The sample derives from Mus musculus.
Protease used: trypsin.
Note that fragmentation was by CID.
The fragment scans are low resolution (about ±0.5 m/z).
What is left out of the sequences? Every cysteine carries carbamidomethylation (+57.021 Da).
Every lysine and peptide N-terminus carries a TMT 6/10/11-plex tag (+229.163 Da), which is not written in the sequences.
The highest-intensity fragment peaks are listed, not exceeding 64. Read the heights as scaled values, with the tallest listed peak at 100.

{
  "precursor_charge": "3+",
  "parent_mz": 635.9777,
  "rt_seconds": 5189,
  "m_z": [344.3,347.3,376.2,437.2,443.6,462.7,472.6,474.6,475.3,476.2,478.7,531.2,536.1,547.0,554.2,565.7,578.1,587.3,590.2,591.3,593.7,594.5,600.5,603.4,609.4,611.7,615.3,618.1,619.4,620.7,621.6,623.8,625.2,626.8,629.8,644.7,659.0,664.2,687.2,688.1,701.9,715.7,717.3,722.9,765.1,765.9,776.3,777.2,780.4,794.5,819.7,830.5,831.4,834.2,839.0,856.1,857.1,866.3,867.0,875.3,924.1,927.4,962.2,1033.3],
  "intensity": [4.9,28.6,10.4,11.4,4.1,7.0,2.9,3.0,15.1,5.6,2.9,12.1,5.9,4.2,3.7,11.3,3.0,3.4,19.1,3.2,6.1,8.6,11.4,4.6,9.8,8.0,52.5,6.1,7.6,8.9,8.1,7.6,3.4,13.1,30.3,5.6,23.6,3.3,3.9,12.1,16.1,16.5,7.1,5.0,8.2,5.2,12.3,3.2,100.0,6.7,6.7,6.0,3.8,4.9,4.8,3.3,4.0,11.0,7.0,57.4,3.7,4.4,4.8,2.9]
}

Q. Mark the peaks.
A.
  780.4 b11(2+)
  629.8 p-H2O(3+)
  347.3 y3
  659.0 b8(2+)
  590.2 y6
  776.3 y7
  688.1 y12(2+)
  531.2 b2
  437.2 b5(2+)
  565.7 b7(2+)
  866.3 b13(2+)
  722.9 b10(2+)
  927.4 b6-NH3
  777.2 y7 13C
  591.3 y6 13C
  1033.3 y9

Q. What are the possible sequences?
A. WDRGEAWWGADTAR
Reliability: firm, 99%